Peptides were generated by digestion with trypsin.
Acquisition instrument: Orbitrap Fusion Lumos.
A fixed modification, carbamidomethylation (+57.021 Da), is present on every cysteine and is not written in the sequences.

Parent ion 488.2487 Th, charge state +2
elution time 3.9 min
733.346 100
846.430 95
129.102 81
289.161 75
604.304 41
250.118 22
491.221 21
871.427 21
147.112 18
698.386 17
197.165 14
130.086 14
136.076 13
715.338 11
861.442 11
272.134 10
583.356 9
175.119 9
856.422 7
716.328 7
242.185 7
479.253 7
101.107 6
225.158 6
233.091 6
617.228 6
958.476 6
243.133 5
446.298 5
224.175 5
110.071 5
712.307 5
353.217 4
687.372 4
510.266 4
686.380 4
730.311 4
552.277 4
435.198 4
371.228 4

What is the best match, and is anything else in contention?
  NYDHSLVK - firm

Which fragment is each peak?
imm K = 101.107, imm H = 110.071, y1-H2O = 129.102, y1-NH3 = 130.086, imm Y = 136.076, y1 = 147.112, a2 = 250.118, y4 = 446.298, y5 = 583.356, b5 = 617.228, y6 = 698.386, b6-H2O = 712.307, b6 = 730.311, y7 = 861.442

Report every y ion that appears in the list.
y1, y4, y5, y6 and y7.

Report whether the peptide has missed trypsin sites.
None were missed.